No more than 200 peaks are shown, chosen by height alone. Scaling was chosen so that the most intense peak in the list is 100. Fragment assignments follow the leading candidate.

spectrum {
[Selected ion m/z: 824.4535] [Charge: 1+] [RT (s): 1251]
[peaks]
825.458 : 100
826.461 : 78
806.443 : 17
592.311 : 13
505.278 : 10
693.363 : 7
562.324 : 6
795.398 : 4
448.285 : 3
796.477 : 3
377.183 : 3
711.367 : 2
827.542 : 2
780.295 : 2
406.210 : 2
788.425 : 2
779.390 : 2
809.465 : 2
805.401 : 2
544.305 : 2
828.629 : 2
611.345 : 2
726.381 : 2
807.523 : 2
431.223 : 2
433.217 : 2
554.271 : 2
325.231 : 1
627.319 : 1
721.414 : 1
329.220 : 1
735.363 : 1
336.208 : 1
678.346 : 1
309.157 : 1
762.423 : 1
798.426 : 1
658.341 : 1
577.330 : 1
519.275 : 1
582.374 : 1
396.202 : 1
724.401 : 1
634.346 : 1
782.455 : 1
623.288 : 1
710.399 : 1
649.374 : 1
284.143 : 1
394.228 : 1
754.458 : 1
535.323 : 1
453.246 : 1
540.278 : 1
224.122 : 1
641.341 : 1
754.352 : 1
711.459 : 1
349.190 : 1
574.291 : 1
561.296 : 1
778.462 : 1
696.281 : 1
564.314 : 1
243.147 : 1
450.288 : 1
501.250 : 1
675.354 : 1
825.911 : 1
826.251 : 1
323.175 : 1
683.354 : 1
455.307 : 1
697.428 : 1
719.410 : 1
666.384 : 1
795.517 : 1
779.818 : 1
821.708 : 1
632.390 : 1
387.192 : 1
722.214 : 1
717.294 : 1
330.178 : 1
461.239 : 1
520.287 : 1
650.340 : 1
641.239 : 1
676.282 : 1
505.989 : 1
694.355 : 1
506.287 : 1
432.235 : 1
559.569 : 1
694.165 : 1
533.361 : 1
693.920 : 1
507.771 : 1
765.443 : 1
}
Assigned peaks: 448.285 y4 | 562.324 y6 | 377.183 b4 | 505.278 b5 | 592.311 b6 | 693.363 b7 | 544.305 y6-H2O | 574.291 b6-H2O | 675.354 b7-H2O | 349.190 a4 | 564.314 a6 | 806.443 p-H2O | 243.147 int. GGK | 330.178 int. GGKS | 406.210 int. YGGK | 506.287 b5 M+1 | 694.355 b7 M+1
Top candidate: VYGGKSTI 90%; alternatively YNVKSTL 5%
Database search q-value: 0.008
Species: Homo sapiens
Residues the ladder does not order: V1-Y2

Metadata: The sample material stems from Homo sapiens. Sample details: material: pancreatic islets; clinical group: non-diabetic donor; treatment: none (untreated); extract: HLA class I-bound peptides (W6/32 immunoprecipitation). The peptides were analyzed without enzymatic digestion. Data acquired on timsTOF SCP.